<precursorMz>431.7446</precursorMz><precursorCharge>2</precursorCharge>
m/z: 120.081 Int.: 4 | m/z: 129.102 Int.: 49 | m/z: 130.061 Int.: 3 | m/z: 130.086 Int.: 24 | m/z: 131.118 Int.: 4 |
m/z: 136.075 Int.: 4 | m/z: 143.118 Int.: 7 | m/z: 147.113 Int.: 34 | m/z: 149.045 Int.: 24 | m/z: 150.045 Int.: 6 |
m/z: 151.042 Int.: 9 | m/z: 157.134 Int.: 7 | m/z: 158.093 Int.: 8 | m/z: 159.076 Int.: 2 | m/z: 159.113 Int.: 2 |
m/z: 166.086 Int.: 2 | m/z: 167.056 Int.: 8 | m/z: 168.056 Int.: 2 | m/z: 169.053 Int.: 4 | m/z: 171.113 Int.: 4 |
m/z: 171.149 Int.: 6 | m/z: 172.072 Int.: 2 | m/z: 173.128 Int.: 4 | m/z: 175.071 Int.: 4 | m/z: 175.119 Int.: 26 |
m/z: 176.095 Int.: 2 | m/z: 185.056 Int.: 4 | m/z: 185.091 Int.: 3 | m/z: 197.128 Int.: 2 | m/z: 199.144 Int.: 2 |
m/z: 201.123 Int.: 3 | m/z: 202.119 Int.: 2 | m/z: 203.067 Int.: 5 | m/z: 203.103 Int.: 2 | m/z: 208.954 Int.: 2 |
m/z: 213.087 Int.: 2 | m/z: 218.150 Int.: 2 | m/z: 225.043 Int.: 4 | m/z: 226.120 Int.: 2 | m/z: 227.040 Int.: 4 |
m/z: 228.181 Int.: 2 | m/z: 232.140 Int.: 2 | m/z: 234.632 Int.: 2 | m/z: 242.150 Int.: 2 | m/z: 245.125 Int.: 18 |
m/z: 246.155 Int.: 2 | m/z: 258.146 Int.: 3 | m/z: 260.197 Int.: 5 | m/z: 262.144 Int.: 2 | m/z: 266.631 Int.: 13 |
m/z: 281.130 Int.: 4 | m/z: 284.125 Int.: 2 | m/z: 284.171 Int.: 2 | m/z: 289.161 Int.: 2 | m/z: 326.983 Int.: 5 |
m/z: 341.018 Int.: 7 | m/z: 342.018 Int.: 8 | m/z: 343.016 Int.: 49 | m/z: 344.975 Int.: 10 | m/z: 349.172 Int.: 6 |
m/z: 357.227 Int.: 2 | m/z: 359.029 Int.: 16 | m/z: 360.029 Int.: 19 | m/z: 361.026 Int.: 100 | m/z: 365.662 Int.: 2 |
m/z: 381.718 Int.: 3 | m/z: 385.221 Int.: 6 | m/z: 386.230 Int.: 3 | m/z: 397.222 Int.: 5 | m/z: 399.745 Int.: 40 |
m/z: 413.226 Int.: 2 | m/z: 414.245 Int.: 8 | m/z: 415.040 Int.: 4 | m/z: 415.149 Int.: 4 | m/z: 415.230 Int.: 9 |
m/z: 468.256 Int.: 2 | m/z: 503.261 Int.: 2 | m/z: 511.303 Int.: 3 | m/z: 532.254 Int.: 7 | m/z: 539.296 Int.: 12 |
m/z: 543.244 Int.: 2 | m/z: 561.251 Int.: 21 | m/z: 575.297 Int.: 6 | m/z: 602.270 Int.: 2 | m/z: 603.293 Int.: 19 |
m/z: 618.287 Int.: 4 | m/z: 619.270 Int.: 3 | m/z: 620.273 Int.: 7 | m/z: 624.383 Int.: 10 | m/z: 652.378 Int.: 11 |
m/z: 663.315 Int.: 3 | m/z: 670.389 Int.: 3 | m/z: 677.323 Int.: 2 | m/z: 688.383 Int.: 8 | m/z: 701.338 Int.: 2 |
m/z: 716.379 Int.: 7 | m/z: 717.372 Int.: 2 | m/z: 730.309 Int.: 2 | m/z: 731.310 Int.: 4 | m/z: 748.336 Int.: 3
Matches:
  RVEM[+15.9949]ALK: 90%
Modifications: oxidation on M4; Elemental formula: C36H67N11O11S; Calculated mass: 861.4742 Da; Precursor error: +0.5 ppm; Matched intensity: 31%; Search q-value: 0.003; Precursor neutral mass: 861.475 Da
Matched peaks:
y1-H2O: 129.102
p-CH4SO²⁺: 399.745
y1: 147.113
y1-NH3: 130.086
b5: 603.293
b4²⁺: 266.631
b5-CH4SO: 539.296
b6-CH4SO: 652.378
a6: 688.383
b4: 532.254
b6: 716.379
a5: 575.297
b3: 385.221
y2: 260.197
b4-CH4SO: 468.256
a2: 228.181
a3: 357.227

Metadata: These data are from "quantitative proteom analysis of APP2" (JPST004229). Source organism: Arabidopsis thaliana. Cleaved with trypsin. The mass spectrometer used was Orbitrap Exploris 480, with HCD as the fragmentation method.